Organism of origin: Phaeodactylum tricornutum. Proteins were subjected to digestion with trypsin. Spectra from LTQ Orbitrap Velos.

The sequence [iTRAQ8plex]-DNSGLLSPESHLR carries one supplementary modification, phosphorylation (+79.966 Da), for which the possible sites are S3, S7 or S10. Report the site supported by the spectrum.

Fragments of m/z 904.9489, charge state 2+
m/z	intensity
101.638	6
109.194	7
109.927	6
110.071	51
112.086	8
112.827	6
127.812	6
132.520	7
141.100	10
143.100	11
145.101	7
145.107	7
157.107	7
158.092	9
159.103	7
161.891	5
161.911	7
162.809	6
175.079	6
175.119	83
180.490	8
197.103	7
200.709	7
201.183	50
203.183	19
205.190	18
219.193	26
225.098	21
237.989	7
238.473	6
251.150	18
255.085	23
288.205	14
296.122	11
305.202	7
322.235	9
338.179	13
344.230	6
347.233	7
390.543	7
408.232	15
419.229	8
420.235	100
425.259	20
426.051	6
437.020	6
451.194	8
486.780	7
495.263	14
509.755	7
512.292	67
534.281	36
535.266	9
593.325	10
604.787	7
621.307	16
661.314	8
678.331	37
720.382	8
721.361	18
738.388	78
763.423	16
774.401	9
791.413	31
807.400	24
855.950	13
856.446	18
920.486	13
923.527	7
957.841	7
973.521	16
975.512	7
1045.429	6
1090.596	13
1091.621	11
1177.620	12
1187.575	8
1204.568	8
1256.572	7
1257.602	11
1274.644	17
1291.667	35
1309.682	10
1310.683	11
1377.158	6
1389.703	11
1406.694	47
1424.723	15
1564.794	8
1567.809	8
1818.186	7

Putting the modification on S7 matches y4 at 512.292 and y6 at 738.388; putting it on S10 does not. Ion(s) b3 at 621.307, b4 at 678.331 and b5 at 791.413: match for S7, no match for S3. Answer: S7 ([iTRAQ8plex]-DNSGLLS[Phospho]PESHLR).

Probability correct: 99%
Fragment annotation:
imm(H): 110.071
imm(R-NH3): 112.086
y1-H2O: 157.107
y1-NH3: 158.092
y1: 175.119
int. SH-CO: 197.103
int. SH: 225.098
int. HL: 251.150
y2: 288.205
int. SHL: 338.179
y3-NH3: 408.232
b1: 420.235
y3: 425.259
int. GLLS[Phospho]: 451.194
y4-NH3: 495.263
y4: 512.292
b2: 534.281
a3: 593.325
b3: 621.307
b4-NH3: 661.314
b4: 678.331
y6-H2O: 720.382
y6-NH3: 721.361
y6: 738.388
a5: 763.423
b5-NH3: 774.401
b5: 791.413
y7-H3PO4: 807.400
parent-H3PO4(2+): 855.950
parent-H3PO4(2+) iso1: 856.446
y8-H3PO4: 920.486
b7-H3PO4: 973.521
y10-H3PO4: 1090.596
y11-H3PO4: 1177.620
y11-H2O: 1257.602
y12-H3PO4: 1291.667